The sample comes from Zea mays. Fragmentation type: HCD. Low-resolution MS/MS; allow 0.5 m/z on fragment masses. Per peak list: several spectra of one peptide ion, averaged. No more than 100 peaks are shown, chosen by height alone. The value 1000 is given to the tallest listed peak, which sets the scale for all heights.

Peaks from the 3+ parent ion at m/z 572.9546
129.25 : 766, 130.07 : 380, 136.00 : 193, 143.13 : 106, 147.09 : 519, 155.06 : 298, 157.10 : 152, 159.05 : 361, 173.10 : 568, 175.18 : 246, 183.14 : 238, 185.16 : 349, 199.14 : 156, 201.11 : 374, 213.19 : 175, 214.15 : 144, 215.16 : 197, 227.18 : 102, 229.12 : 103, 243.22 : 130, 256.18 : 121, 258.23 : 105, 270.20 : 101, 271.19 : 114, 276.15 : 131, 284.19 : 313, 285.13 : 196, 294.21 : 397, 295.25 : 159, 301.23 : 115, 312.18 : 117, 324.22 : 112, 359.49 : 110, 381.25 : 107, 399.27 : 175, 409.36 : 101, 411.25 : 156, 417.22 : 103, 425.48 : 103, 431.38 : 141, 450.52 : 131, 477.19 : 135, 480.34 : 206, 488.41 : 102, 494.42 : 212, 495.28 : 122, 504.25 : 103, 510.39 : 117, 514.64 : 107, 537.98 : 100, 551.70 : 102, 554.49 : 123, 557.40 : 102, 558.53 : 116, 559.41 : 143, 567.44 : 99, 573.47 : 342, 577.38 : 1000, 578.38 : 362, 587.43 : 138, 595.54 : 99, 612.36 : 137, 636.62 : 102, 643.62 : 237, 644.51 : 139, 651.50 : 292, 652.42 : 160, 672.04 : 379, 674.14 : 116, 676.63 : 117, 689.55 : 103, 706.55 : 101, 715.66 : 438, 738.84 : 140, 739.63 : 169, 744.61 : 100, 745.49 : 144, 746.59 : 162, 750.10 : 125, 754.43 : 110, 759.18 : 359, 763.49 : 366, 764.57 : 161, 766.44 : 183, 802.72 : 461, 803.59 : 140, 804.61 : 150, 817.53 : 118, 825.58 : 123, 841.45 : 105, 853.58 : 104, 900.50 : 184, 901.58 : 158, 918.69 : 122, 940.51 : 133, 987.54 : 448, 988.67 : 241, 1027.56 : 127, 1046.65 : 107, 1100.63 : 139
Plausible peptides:
  LSSSGGGAISHWPWFK 99%
PTMs: none
Elemental formula: C81H113N21O21
Calculated monoisotopic mass: 1715.8420 Da
Intensity explained: 39%
Cleavages seen: 13 of 15
Assigned peaks: 147.09 y1, 294.21 y2, 480.34 y3, 577.38 y4, 763.49 y5, 900.50 y6, 987.54 y7, 1100.63 y8, 643.62 y11^2, 672.04 y12^2, 715.66 y13^2, 759.18 y14^2, 802.72 y15^2, 201.11 b2, 817.53 b10, 409.36 b10^2, 183.14 b2-H2O, 270.20 b3-H2O, 173.10 a2, 159.05 Imm-W, 578.38 y4 M+1, 764.57 y5 M+1, 988.67 y7 M+1